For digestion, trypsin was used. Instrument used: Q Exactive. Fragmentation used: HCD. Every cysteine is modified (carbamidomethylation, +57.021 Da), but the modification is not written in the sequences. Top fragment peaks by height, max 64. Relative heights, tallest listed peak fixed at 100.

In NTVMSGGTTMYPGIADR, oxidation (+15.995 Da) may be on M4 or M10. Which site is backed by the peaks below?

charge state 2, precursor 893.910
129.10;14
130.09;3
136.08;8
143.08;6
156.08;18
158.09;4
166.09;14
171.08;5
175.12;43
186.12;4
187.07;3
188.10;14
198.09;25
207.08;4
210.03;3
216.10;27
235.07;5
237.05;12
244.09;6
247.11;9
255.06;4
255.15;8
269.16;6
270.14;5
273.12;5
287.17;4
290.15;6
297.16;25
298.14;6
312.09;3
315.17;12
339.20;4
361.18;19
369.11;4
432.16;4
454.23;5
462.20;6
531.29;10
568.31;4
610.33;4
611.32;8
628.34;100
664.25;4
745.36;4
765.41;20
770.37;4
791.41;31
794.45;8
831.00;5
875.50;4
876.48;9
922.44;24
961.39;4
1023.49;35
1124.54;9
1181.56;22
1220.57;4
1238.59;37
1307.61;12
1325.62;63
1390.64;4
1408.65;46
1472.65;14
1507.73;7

M4 accounts for y9 at 1023.49, y12 at 1238.59 and y13 at 1325.62, which M10 cannot do. The modification is assigned to M4: NTVM[+15.9949]SGGTTMYPGIADR.

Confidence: near certain
Peak labels: 175.12 [y1], 290.15 [y2], 361.18 [y3], 531.29 [y5], 628.34 [y6], 791.41 [y7], 922.44 [y8], 1023.49 [y9], 1124.54 [y10], 1181.56 [y11], 1238.59 [y12], 1325.62 [y13], 1472.65 [y14], 216.10 [b2], 315.17 [b3], 462.20 [b4], 158.09 [y1-NH3], 273.12 [y2-NH3], 610.33 [y6-H2O], 611.32 [y6-NH3], 1220.57 [y12-H2O], 1307.61 [y13-H2O], 1408.65 [y14-CH4SO], 198.09 [b2-H2O], 297.16 [b3-H2O], 298.14 [b3-NH3], 188.10 [a2], 287.17 [a3], 187.07 [internal-AD], 207.08 [internal-M[+15.9949]S-CO], 235.07 [internal-M[+15.9949]S], 247.11 [internal-VM[+15.9949]], 339.20 [internal-PGIA], 454.23 [internal-PGIAD], 136.08 [Imm-Y]